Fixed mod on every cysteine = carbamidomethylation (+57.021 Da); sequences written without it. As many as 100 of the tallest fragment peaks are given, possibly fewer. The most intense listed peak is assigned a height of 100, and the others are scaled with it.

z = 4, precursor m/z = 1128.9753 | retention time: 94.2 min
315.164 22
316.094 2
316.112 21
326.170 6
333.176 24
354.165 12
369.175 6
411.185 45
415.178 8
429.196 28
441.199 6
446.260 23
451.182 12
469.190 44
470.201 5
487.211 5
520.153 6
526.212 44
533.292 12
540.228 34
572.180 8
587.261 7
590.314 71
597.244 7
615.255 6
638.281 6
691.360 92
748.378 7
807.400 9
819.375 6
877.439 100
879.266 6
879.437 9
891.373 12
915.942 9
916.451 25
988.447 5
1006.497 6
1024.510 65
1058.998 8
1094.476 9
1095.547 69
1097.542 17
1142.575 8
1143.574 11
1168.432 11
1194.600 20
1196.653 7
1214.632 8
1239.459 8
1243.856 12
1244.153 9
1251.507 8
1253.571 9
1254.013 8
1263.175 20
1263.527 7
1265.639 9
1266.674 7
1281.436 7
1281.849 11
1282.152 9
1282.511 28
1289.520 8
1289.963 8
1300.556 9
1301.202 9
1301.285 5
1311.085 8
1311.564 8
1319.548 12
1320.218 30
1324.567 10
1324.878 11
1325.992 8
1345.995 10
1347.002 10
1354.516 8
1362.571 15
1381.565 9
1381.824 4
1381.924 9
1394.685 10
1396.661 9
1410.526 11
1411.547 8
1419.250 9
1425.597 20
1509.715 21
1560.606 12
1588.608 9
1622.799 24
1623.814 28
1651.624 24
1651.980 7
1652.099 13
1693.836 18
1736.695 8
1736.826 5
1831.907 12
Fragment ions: -
Proposed peptide: unassigned
Observed mass: 4511.872 Da

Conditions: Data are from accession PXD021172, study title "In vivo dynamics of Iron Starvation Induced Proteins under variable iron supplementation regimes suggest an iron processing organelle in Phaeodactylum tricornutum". Sample origin: Phaeodactylum tricornutum. The sample: material: cells. The peptides come from proteins digested with trypsin. Acquisition instrument: Q Exactive Plus.